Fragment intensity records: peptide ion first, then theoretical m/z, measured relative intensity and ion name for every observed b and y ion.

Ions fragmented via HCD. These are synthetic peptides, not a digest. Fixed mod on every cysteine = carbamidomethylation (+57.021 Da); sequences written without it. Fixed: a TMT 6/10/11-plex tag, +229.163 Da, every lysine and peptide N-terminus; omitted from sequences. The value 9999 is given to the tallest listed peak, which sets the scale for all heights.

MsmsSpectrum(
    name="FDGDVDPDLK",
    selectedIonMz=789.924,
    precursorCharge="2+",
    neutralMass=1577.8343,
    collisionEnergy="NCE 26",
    peak_mz=[376.28,377.24,489.36,492.27,664.31,701.44,878.41,915.53,1087.58,1090.49,1202.61],
    rel=[1250,625,5000,3125,2500,9999,9999,1250,1875,3125,625],
    ion=["y(1)","b(1)","y(2)","b(2)","b(4)","y(4)","b(6)","y(6)","y(8)","b(8)","y(9)"]
)

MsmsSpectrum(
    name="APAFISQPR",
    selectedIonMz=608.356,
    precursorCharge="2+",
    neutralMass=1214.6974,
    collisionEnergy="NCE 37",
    peak_mz=[175.12,272.17,301.21,398.26,400.23,458.26,469.30,487.26,600.35,616.37,729.45,747.41,816.48,818.45,915.50,944.54],
    rel=[500,1200,4099,200,300,300,1100,600,600,3999,1400,900,1300,900,9999,800],
    ion=["y(1)","y(2)","b(1)","b(2)","y(3)","y(8)^2+","b(3)","y(4)","y(5)","b(4)","b(5)","y(6)","b(6)","y(7)","y(8)","b(7)"]
)

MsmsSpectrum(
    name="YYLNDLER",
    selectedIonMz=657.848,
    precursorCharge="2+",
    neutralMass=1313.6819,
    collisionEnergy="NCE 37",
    peak_mz=[175.12,304.16,393.23,417.25,532.27,556.30,646.32,669.38,759.40,783.42,898.45,922.46,1011.53],
    rel=[9999,937,4687,9999,937,5000,937,2812,1250,1562,9687,2500,1250],
    ion=["y(1)","y(2)","b(1)","y(3)","y(4)","b(2)","y(5)","b(3)","y(6)","b(4)","b(5)","y(7)","b(6)"]
)